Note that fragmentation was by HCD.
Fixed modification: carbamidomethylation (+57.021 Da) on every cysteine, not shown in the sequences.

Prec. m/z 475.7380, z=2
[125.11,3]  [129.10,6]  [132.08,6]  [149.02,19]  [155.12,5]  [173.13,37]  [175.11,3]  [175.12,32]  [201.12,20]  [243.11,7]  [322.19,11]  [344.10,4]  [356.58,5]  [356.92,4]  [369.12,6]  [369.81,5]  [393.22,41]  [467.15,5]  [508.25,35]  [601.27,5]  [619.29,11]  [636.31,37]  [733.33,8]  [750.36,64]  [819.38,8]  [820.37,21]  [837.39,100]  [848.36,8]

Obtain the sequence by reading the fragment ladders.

The neutral mass of the precursor (m/z 475.7380, 2+) is 949.461 Da.

The y-ion series, read from the C-terminus, with a start of 19.018 (water plus a proton):
y1 175.12: +156.10 = R
y2 322.19: +147.07 = F
y3 393.22: +71.03 = A
y4 508.25: +115.03 = D
y5 636.31: +128.06 = Q
y6 750.36: +114.05 = N
y7 837.39: +87.03 = S
The whole peptide (MH+) lies 113.08 above the last y ion, matching L/I

We match the spectrum to LSNQDAFR, calculated mass 949.462 Da. The steps do not tell L from I, so the letters chosen there are not shown by the ladders.

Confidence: secure
Identified fragments: 173.13 [a2]; 175.12 [y1]; 201.12 [b2]; 243.11 [int(NQ)]; 322.19 [y2]; 393.22 [y3]; 508.25 [y4]; 619.29 [y5-NH3]; 636.31 [y5]; 733.33 [y6-NH3]; 750.36 [y6]; 819.38 [y7-H2O]; 820.37 [y7-NH3]; 837.39 [y7]